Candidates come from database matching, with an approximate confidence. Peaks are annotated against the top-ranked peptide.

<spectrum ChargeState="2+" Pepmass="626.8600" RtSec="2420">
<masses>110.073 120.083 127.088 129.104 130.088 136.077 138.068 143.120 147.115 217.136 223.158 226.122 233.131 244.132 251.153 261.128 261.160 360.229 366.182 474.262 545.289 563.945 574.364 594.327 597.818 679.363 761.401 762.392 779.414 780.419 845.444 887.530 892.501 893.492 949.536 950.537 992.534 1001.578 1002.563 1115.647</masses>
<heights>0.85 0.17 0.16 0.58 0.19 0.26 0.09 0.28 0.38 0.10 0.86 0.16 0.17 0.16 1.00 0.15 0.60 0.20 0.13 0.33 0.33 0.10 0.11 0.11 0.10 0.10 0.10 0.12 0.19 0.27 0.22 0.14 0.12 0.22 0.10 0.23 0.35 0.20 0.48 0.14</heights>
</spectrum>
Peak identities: y1 = 147.115 | y2 = 261.160 | y3 = 360.229 | y5 = 574.364 | y8 = 887.530 | y9 = 1002.563 | y10 = 1115.647 | b2 = 251.153 | b3 = 366.182 | b8 = 893.492 | y1-H2O = 129.104 | y1-NH3 = 130.088 | y2-NH3 = 244.132 | b7-H2O = 762.392 | b10-NH3²⁺ = 545.289 | a2 = 223.158 | Imm-H = 110.073
Candidates, best first:
1. HLN[Deamidated]AEITLVNK, high
Modified residues: deamidation on N3
Theoretical neutral mass: 1251.6823 Da
Error: +18.5 ppm
Explained intensity: 62%
Bonds covered: 7 of 10
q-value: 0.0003
Source protein: NAD(P)/FAD-dependent oxidoreductase (RAK27_00695, A0AAW9K4A7)
Precursor neutral mass: 1251.705 Da

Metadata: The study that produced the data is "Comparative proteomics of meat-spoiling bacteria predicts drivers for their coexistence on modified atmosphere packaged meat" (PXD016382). Experimental condition: material: bacterial cells; medium: meat simulation medium; time: exponential growth phase. Digestion enzyme: trypsin. Fragmentation: HCD; instrument: Q Exactive HF-X.